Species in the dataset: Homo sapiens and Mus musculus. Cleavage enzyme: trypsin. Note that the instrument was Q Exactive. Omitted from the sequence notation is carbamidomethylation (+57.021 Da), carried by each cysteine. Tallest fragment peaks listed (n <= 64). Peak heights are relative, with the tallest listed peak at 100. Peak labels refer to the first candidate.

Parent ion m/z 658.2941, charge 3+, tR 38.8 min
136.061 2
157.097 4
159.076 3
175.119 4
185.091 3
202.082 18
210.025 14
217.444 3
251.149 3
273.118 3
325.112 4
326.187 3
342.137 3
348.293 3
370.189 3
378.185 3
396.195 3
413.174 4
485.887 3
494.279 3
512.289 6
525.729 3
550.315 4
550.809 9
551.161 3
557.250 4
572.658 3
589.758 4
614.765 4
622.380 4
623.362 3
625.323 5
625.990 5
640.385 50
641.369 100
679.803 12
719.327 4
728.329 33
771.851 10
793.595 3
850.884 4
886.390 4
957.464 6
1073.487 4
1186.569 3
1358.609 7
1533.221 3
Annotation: b2 (202.082), b3 (273.118), b4-H2O (342.137), b5-H2O (413.174), y12 2+ (679.803), y13-H2O 2+ (719.327), y13 2+ (728.329), y14 2+ (771.851), y16 2+ (850.884), y17 2+ (886.390), y8 (957.464), y12 (1358.609)
Match: SNASASPPSGCPMHEGKMK (prob. 90%)
Modifications: only the fixed ones
Precursor mass error: +0.2 ppm
Backbone bonds with an ion: 6 of 18
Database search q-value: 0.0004
Protein: Holocytochrome c-type synthase (HCCS, P53701)
Position in protein: 15-33
Order not fixed by the main ion series: S1-N2, S4-A5, P8-C11, P12-K19